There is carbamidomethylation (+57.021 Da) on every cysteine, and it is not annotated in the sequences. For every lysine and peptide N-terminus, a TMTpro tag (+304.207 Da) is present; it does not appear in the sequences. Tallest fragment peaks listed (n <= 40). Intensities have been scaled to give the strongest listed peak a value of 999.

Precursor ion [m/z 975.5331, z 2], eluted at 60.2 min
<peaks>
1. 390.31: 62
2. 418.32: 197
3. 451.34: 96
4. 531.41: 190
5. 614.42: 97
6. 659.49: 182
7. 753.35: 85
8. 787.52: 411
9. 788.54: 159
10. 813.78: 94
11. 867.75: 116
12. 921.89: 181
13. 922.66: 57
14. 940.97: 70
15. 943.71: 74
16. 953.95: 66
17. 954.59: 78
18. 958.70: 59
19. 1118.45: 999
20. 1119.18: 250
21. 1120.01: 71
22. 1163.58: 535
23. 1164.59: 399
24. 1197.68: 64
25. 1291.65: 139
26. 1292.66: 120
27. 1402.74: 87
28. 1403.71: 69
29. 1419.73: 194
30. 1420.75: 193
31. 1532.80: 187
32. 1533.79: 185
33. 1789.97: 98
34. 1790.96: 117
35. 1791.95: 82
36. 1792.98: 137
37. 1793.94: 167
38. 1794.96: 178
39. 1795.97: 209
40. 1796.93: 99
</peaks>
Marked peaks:
m/z 390.31: a1
m/z 418.32: b1
m/z 531.41: b2
m/z 659.49: b3
m/z 753.35: y6
m/z 787.52: b4
m/z 788.54: b4 isotope
m/z 1163.58: y10
m/z 1164.59: y10 isotope
m/z 1197.68: b8
m/z 1291.65: y11
m/z 1292.66: y11 isotope
m/z 1402.74: y12-17
m/z 1403.71: y12-17 isotope
m/z 1419.73: y12
m/z 1420.75: y12 isotope
m/z 1532.80: y13
m/z 1533.79: y13 isotope
Best candidate: LIQQPQNASMFVNR
Probability: 90%
Modifications: only the fixed ones
Elemental formula: C79[13C]7H141N23[15N]2O24S
Monoisotopic mass: 1949.0478 Da
Share of listed intensity explained: 50%
Species: Homo sapiens
Neutral mass: 1949.052 Da
Stretches of unproven order: P5-A8, S9-R14

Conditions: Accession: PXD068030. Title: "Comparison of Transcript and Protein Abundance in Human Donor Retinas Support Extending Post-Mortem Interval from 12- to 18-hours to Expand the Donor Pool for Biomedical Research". Biological source: Homo sapiens. Proteins were subjected to digestion with trypsin. Data were collected with CID fragmentation on Orbitrap Eclipse. Fragment tolerance: 0.5 m/z.